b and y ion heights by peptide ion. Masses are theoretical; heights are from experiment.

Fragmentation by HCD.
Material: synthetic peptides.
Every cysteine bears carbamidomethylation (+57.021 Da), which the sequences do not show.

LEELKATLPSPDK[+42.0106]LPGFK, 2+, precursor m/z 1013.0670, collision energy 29
mz 147.113 abund 20 [y1]
mz 243.134 abund 220 [b2]
mz 294.181 abund 40 [y2]
mz 351.203 abund 20 [y3]
mz 372.177 abund 470 [b3]
mz 448.255 abund 699 [y4]
mz 485.261 abund 150 [b4]
mz 561.340 abund 110 [y5]
mz 613.356 abund 60 [b5]
mz 684.393 abund 210 [b6]
mz 731.445 abund 100 [y6]
mz 770.940 abund 80 [y14++]
mz 785.440 abund 160 [b7]
mz 827.482 abund 40 [y15++]
mz 892.004 abund 20 [y16++]
mz 898.524 abund 280 [b8]
mz 943.525 abund 140 [y8]
mz 1030.557 abund 40 [y9]
mz 1082.609 abund 20 [b10]
mz 1127.609 abund 999 [y10]
mz 1240.694 abund 160 [y11]
mz 1341.741 abund 170 [y12]
mz 1412.778 abund 240 [y13]
mz 1540.873 abund 40 [y14]
mz 1577.879 abund 60 [b14]

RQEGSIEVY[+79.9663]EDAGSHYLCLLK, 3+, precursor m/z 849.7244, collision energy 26
mz 147.113 abund 460 [y1]
mz 260.197 abund 200 [y2]
mz 400.698 abund 100 [b7++]
mz 473.763 abund 230 [y7++]
mz 517.279 abund 190 [y8++]
mz 533.312 abund 170 [y4]
mz 545.789 abund 240 [y9++]
mz 571.748 abund 150 [b9++]
mz 581.308 abund 999 [y10++]
mz 638.821 abund 370 [y11++]
mz 646.396 abund 140 [y5]
mz 671.347 abund 200 [b6]
mz 729.301 abund 180 [b12++]
mz 800.390 abund 869 [b7]
mz 809.459 abund 310 [y6]
mz 874.392 abund 130 [y14++]
mz 899.458 abund 559 [b8]
mz 951.389 abund 190 [b16++]
mz 1007.931 abund 430 [b17++]
mz 1038.971 abund 150 [y17++]
mz 1087.946 abund 430 [b18++]
mz 1090.571 abund 390 [y9]
mz 1144.488 abund 589 [b19++]
mz 1201.030 abund 549 [b20++]
mz 1386.557 abund 290 [b11]

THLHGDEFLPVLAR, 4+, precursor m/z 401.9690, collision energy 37
mz 175.119 abund 639 [y1]
mz 180.124 abund 10 [y3++]
mz 239.114 abund 170 [b2]
mz 245.132 abund 50 [b4++]
mz 246.156 abund 260 [y2]
mz 278.184 abund 90 [y5++]
mz 331.156 abund 400 [b6++]
mz 352.198 abund 140 [b3]
mz 359.240 abund 999 [y3]
mz 395.678 abund 410 [b7++]
mz 458.309 abund 420 [y4]
mz 469.212 abund 190 [b8++]
mz 489.257 abund 100 [b4]
mz 546.278 abund 40 [b5]
mz 555.361 abund 490 [y5]
mz 661.305 abund 190 [b6]
mz 790.348 abund 450 [b7]
mz 937.416 abund 240 [b8]
mz 1050.500 abund 10 [b9]